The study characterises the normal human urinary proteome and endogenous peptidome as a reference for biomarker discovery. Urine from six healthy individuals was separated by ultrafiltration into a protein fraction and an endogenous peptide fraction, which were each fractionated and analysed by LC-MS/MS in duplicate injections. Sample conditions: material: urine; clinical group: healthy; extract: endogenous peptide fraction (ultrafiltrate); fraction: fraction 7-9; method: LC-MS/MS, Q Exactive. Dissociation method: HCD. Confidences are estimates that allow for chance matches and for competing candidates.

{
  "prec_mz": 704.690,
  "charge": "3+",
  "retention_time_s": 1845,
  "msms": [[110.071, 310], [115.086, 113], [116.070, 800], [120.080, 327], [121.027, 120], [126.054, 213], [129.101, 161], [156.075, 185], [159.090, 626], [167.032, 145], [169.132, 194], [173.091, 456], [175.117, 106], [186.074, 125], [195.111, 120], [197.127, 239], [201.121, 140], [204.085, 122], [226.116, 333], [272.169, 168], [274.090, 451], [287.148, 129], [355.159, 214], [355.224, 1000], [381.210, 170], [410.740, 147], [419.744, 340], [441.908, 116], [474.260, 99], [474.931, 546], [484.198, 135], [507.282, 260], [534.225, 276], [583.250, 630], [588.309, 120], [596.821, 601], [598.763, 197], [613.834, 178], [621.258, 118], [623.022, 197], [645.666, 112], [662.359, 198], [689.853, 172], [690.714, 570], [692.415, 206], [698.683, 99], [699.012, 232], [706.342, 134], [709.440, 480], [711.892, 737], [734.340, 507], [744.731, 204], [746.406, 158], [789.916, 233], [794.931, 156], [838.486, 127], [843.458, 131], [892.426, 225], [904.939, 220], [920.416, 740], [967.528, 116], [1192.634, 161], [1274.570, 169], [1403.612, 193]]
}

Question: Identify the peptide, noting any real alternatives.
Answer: FRDDSIWPQEEPAIRPR (99%)

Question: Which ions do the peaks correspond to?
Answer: 120.080 -> immonium F; 159.090 -> immonium W; 175.117 -> y1; 201.121 -> internal-SI; 226.116 -> internal-PQ; 272.169 -> y2; 287.148 -> b2-NH3; 355.159 -> internal-PQE; 355.224 -> y6++; 410.740 -> y7-H2O++; 419.744 -> y7++; 484.198 -> internal-PQEE; 534.225 -> b4; 588.309 -> y10-NH3++; 596.821 -> y10++; 621.258 -> b5; 689.853 -> y11++; 692.415 -> y6-NH3; 698.683 -> precursor-H2O+++; 699.012 -> precursor-NH3+++; 706.342 -> a6; 709.440 -> y6; 734.340 -> b6; 746.406 -> y12++; 789.916 -> y13++; 838.486 -> y7; 892.426 -> a7; 904.939 -> y15++; 920.416 -> b7; 967.528 -> y8; 1192.634 -> y10; 1274.570 -> b10; 1403.612 -> b11

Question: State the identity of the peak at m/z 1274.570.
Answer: You are looking at b10 at m/z 1274.570, which corresponds to the first 10 residues (FRDDSIWPQE), charge 1+.

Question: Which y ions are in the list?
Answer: y1, y2, y6, y7, y8, y10, y11, y12, y13 and y15.